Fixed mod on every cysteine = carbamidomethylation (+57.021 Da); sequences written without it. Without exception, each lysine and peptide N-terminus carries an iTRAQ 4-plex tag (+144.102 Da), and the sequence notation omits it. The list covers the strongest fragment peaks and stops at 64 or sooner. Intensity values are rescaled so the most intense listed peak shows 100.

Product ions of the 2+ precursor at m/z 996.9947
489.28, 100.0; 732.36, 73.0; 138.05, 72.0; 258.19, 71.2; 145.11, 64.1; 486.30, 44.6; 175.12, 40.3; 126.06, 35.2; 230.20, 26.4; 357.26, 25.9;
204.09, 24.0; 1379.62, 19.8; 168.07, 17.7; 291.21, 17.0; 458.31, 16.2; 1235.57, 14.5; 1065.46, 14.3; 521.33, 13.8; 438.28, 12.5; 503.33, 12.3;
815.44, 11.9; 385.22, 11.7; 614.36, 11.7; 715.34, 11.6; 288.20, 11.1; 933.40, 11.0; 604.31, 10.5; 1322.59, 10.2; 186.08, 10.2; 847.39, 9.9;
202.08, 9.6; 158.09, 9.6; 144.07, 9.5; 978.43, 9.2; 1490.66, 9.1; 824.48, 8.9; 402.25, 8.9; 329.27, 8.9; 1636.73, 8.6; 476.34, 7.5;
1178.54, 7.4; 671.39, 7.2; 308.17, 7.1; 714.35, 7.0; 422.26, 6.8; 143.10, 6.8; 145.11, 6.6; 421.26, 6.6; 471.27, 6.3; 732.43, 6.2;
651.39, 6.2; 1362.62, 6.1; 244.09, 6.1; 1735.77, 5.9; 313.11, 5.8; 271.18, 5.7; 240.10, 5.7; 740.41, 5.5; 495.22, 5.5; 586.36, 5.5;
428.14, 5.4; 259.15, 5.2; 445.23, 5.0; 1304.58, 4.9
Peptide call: LVEQGSGLSMDQDSNIR
Est. probability: 99%
PTMs: only the fixed ones | Molecular formula: C78[13C]3H137N24[15N]O31S | Theoretical neutral mass: 1991.9704 Da | Precursor mass error: +2.2 ppm | Share of listed intensity explained: 68% | From protein: Cilia- and flagella-associated protein 58 (Cfap58, B2RW38) | Residues: 133-149 | Protein's organism: Mus musculus | Observed mass: 1991.975 Da | Order not shown by the fragments: none
Fragment matches: 489.28 [y4], 732.36 [y6], 258.19 [b1], 145.11 [tag ion], 486.30 [b3], 175.12 [y1], 230.20 [a1], 357.26 [b2], 1379.62 [y13], 458.31 [a3], 1235.57 [y11], 1065.46 [y9], 815.44 [b7], 385.22 [y3-NH3], 614.36 [b4], 715.34 [y6-NH3], 288.20 [y2], 604.31 [y5], 1322.59 [y12], 847.39 [y7], 202.08 [internal SN], 158.09 [y1-NH3], 978.43 [y8], 1490.66 [y14-NH3], 402.25 [y3], 329.27 [a2], 1636.73 [y15], 1178.54 [y10], 671.39 [b5], 714.35 [y6-H2O], 471.27 [y4-H2O], 244.09 [internal DQ], 271.18 [y2-NH3], 740.41 [b6-H2O], 586.36 [a4], 1304.58 [y12-H2O]

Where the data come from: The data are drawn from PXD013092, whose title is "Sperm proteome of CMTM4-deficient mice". The sample comes from Mus musculus. Experimental condition: material: sperm; itraq mix: Cmtm4 knockout and wild type. Digestion of the proteins employed trypsin. Measurements were performed with Q Exactive as the instrument.